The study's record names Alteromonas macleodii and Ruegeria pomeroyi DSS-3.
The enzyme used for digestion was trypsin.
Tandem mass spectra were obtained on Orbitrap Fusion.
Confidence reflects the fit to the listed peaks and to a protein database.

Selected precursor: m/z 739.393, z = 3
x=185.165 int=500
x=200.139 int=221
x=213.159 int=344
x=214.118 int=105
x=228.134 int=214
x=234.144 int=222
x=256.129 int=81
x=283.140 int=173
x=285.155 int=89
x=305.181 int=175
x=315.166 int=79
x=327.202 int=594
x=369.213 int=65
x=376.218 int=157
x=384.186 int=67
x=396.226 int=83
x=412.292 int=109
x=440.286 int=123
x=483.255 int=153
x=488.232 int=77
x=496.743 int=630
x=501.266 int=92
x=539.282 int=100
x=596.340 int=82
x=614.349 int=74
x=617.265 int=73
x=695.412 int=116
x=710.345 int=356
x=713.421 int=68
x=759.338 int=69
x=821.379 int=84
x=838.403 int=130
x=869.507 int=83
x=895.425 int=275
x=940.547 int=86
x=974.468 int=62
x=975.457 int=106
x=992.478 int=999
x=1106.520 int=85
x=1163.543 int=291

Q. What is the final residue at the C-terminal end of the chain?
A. Lysine [K].

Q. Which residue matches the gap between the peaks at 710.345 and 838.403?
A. Gap: 128.058 | Match: glutamine (Q) | Residue mass: 128.059

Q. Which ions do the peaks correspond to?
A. 234.144 [y2 +SK], 305.181 [y3 +A], 376.218 [y4 +A], 539.282 [y5 +Y], 710.345 [y7 +GN], 838.403 [y8 +Q], 895.425 [y9 +G], 992.478 [y10 +P], 496.743 [y10²⁺], 1106.520 [y11 +N], 1163.543 [y12 +G], 213.159 [b2 +IV], 327.202 [b3 +N], 440.286 [b4 +I], 614.349 [b6 +SS], 713.421 [b7 +V], 869.507 [b9 +VG], 940.547 [b10 +A], 821.379 [y8-NH3], 974.468 [y10-H2O], 975.457 [y10-NH3], 488.232 [y10-NH3²⁺], 596.340 [b6-H2O], 695.412 [b7-H2O], 185.165 [a2], 412.292 [a4], 200.139 [internal NI-CO], 214.118 [internal VN], 228.134 [internal NI], 283.140 [internal PGQ], 285.155 [internal IGN], 315.166 [internal NIS], 617.265 [internal PGQGNY]

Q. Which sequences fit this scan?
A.
  IVNISSVVGAIGNPGQGNYAASK 99%

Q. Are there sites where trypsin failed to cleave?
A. Zero.

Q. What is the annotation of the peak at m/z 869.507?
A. m/z 869.507 is b9: the first 9 residues (IVNISSVVG), charge 1+.

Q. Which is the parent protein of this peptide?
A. 3-oxoacyl-[acyl-carrier-protein] reductase (fabG, Q5LR56, Ruegeria pomeroyi), residues 134 to 156.